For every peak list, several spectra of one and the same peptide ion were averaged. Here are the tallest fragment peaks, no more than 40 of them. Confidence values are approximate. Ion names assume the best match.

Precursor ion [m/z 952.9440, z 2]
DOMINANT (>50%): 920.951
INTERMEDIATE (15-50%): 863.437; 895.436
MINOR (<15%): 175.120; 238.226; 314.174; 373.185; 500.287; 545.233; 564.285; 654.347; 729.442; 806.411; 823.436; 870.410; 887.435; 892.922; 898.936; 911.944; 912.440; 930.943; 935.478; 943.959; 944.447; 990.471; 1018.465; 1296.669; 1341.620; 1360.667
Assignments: 175.120 is y1 | 564.285 is y4 | 887.435 is y7 | 1360.667 is y11 | 895.436 is y15++ | 373.185 is b3 | 545.233 is b5 | 1018.465 is b9 | 1341.620 is b12 | 500.287 is y4-CH4SO | 823.436 is y7-CH4SO | 870.410 is y7-NH3 | 1296.669 is y11-CH4SO | 863.437 is y15-CH4SO++ | 990.471 is a9 | 920.951 is p-CH4SO++
Sequences that fit:
1. DTRGDTSWVPPEM[Oxidation]IER - good
Modified residues: oxidation on M13
Calculated mass: 1903.8734 Da
Bonds covered: 6 of 15
Taxon: Escherichia coli

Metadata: Sample origin: Escherichia coli. The method of fragmentation was HCD.